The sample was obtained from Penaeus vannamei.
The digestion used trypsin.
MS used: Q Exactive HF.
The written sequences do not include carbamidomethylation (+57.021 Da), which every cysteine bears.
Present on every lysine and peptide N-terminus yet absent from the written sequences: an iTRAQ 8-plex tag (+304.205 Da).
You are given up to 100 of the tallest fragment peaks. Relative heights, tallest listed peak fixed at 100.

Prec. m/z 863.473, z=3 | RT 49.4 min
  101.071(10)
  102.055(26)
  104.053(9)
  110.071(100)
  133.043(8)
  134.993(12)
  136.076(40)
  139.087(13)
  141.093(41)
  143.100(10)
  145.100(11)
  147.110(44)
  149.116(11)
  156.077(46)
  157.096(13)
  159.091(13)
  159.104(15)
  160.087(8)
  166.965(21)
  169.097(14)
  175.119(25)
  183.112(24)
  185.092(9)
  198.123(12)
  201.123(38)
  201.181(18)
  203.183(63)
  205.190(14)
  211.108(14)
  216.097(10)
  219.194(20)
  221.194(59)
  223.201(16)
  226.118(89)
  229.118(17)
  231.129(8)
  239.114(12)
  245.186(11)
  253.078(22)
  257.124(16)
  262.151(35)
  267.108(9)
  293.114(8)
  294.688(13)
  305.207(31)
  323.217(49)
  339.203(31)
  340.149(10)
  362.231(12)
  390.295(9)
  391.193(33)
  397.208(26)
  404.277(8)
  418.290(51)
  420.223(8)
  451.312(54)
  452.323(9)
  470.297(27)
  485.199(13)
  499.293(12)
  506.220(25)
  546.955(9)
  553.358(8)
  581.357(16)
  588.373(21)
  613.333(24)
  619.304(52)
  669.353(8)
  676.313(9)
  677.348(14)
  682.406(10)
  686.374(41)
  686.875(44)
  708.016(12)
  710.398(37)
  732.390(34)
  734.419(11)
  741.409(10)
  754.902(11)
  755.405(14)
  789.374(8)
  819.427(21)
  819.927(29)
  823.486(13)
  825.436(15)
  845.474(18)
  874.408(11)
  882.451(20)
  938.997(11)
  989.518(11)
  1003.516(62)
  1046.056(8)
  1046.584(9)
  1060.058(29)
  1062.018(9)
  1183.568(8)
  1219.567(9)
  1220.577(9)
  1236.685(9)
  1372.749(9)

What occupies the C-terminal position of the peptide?
Leucine or isoleucine, i.e. L/I.

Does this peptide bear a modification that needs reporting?
None.

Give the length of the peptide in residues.
Length: 20 residues.

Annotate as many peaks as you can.
245.186: y2+, 470.297: y4+, 362.231: b1+, 499.293: b2+, 613.333: b3+, 710.398: b4+, 420.223: b5++, 825.436: b12++, 882.451: b13++, 938.997: b14++, 1003.516: b15++, 1060.058: b16++, 101.071: Imm-Q, 102.055: Imm-E, 110.071: Imm-H

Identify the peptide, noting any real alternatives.
GHNPEIVERPTDNIELPQLI
Est. probability: 0.99